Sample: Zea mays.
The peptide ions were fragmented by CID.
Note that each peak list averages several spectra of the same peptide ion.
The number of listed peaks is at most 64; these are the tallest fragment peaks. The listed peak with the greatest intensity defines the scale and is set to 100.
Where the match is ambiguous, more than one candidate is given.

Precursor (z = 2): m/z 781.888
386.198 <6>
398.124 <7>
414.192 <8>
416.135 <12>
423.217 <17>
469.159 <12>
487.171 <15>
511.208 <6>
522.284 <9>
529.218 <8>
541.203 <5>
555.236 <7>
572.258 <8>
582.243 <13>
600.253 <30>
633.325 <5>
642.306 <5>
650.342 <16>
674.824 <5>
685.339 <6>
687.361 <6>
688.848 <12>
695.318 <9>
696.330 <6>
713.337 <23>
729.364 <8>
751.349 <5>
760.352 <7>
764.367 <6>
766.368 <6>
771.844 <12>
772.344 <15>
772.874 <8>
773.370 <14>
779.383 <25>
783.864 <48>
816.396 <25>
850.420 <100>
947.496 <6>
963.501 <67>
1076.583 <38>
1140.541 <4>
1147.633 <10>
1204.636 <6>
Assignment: ADGN(deam)GALIAEQVFEK
ID confidence: 99%
Calculated monoisotopic mass: 1561.7624 Da
Bonds covered: 10 of 14
Assigned peaks: 398.124 = b5-H2O; 416.135 = b5; 423.217 = y3; 469.159 = b6-H2O; 487.171 = b6; 522.284 = y4; 572.258 = a7; 582.243 = b7-H2O; 600.253 = b7; 650.342 = y5; 685.339 = a8; 688.848 = y13++; 713.337 = b8; 766.368 = b9-H2O; 772.874 = precursor-H2O++; 773.370 = precursor-NH3++; 779.383 = y6; 850.420 = y7; 963.501 = y8; 1076.583 = y9; 1140.541 = b12; 1204.636 = y11